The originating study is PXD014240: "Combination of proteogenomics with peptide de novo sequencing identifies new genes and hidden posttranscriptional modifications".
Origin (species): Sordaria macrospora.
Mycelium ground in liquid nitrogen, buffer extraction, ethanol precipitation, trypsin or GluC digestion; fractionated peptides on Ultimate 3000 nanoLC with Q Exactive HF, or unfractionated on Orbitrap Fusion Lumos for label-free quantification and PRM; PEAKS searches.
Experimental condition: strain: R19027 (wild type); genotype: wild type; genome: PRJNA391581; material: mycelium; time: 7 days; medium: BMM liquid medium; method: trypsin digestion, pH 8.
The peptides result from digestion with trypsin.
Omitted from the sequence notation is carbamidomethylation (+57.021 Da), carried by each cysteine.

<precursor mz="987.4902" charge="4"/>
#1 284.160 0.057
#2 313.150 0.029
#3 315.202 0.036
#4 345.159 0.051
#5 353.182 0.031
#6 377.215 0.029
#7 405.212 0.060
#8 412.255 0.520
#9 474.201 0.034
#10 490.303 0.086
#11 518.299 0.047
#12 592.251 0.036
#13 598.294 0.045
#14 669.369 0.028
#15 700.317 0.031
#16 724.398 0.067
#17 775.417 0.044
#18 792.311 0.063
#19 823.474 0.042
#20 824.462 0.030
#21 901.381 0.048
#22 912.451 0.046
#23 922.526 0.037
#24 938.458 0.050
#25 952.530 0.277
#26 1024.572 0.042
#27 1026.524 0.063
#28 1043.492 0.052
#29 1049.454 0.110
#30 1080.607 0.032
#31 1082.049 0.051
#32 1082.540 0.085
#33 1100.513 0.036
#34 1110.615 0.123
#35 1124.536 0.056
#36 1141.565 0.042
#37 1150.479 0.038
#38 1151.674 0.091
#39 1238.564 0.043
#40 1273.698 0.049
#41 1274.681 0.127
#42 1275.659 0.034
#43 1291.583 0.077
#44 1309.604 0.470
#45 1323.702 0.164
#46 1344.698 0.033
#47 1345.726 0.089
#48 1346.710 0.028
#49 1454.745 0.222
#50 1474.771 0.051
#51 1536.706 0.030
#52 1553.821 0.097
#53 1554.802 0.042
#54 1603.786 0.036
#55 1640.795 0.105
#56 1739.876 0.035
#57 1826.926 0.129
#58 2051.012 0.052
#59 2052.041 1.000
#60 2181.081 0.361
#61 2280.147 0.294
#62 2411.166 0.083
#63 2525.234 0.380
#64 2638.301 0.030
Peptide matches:
1. FISGIGAEYGENAINMVEPQSWVMGDAKPGCLLPPAK	99%
PTMs: only the fixed ones; Molecular formula: C176H272N44O53S3; Theoretical neutral mass: 3945.9104 Da; Error: +5.4 ppm; Intensity explained: 75%; Cleavages seen: 21 of 36; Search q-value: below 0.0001; Taxon: Sordaria macrospora; Precursor neutral mass: 3945.932 Da; Order not fixed by the main ion series: F1-G4, G6-Y9, G10-E11, P19-Q20, G25-D26, P29-L33, P35-K37
Interpreted peaks: 313.150 [int PQS] | 315.202 [y3] | 345.159 [int NMV] | 405.212 [b4] | 412.255 [y4] | 474.201 [int NMVE] | 490.303 [a5] | 518.299 [b5] | 598.294 [int PQSWV] | 938.458 [b9] | 952.530 [y9] | 1026.524 [y19++] | 1080.607 [y10] | 1082.049 [y20-H2O++] | 1082.540 [y20-NH3++] | 1124.536 [b11] | 1151.674 [y11] | 1238.564 [b12] | 1291.583 [b13-H2O] | 1309.604 [b13] | 1323.702 [y13] | 1454.745 [y14] | 1553.821 [y15] | 1739.876 [y16] | 1826.926 [y17] | 2052.041 [y19] | 2181.081 [y20] | 2280.147 [y21] | 2411.166 [y22] | 2525.234 [y23] | 2638.301 [y24]
Probably co-isolated: ELQEEAYSTVVSFLTTR (2+, m/z 987.00): 377.215 [y3] | 700.317 [b6] | 724.398 [y6] | 1110.615 [y10]